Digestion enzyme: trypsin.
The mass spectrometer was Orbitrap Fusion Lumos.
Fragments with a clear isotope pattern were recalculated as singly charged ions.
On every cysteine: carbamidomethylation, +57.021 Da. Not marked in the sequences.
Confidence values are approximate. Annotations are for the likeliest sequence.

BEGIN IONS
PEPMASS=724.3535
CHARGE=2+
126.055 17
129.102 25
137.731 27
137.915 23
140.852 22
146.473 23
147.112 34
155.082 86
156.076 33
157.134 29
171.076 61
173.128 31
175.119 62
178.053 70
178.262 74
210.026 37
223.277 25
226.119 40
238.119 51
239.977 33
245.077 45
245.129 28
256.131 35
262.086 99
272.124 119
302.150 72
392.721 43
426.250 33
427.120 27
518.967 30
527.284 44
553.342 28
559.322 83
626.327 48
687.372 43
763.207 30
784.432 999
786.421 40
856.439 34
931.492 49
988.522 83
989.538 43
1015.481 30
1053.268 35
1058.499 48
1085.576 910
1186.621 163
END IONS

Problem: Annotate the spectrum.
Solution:
784.432 → y8
1085.576 → y11
1186.621 → y12
262.086 → b2
155.082 → internal-PG
988.522 → y10
559.322 → y5
302.150 → internal-PGF
175.119 → y1
238.119 → internal-TPG-H2O
931.492 → y9
392.721 → y8²⁺
687.372 → y7
226.119 → internal-PGA
256.131 → internal-TPG
245.129 → internal-FP

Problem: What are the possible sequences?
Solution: TCTPGFPGAPSTVR - 99%

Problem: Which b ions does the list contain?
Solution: b2.